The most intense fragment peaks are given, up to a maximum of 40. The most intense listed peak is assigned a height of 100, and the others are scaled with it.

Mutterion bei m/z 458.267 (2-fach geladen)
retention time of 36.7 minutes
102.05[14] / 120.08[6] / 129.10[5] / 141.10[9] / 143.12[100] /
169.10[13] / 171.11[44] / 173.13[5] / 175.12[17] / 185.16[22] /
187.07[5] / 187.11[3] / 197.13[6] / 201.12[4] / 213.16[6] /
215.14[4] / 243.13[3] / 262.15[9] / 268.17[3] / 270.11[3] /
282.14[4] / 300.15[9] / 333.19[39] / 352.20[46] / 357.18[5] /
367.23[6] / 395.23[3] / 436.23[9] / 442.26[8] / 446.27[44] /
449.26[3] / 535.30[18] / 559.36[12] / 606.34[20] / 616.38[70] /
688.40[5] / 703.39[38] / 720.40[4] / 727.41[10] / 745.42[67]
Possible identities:
* GLQ(deam)GLIASR	99%
Monoisotopic mass: 914.5185 Da
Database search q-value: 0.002
Source protein: Dihydrolipoyl dehydrogenase (lpdA, D6AXU6)
Position in protein: 101-109
Neutral mass: 914.519 Da
Fragment matches: 143.12 is a2; 171.11 is b2; 175.12 is y1; 187.07 is internal Q(deam)G; 215.14 is internal LQ(deam)-28; 243.13 is internal LQ(deam); 262.15 is y2; 282.14 is b3-18; 300.15 is b3; 333.19 is y3; 357.18 is b4; 446.27 is y4; 449.26 is precursor-18^2; 559.36 is y5; 616.38 is y6; 727.41 is y7-18; 745.42 is y7

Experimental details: Digestion enzyme: trypsin. Setup: Orbitrap Exploris 480, HCD.